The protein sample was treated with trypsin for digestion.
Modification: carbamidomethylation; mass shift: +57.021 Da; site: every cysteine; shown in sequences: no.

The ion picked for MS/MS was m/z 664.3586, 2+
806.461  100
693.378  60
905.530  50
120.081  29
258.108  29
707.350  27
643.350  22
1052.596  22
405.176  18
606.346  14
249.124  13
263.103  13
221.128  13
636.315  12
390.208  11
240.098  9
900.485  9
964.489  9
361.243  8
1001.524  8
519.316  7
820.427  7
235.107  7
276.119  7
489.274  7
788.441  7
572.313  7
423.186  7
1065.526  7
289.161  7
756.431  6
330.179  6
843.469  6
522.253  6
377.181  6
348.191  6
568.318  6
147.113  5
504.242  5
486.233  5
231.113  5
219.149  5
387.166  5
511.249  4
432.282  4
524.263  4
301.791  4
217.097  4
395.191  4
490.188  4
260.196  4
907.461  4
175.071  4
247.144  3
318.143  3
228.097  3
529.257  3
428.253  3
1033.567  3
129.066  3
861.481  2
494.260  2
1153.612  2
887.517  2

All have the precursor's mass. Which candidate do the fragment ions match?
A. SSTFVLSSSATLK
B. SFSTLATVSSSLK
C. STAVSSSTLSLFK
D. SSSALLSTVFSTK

Pick A, SSTFVLSSSATLK. Matched ions (b and y): 14 for A, 5 for B, 1 for C and 2 for D.

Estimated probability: 0.99
Matched peaks: 147.113 y1; 260.196 y2; 361.243 y3; 432.282 y4; 519.316 y5; 606.346 y6; 693.378 y7; 806.461 y8; 905.530 y9; 1052.596 y10; 175.071 b2; 276.119 b3; 423.186 b4; 522.253 b5; 887.517 y9-18; 568.318 y11-18^2+; 258.108 b3-18; 405.176 b4-18; 504.242 b5-18; 395.191 a4; 494.260 a5; 219.149 int. FV-28; 221.128 int. TF-28; 231.113 int. TF-18; 247.144 int. FV; 249.124 int. TF; 330.179 int. TFV-18; 348.191 int. TFV; 120.081 imm F
Likely also present: FDTGSIAM[Oxidation]VTGGR (2+), giving 263.103 b2; 289.161 y3; 390.208 y4; 489.274 y5; 636.315 y6; 707.350 y7; 907.461 y9; 964.489 y10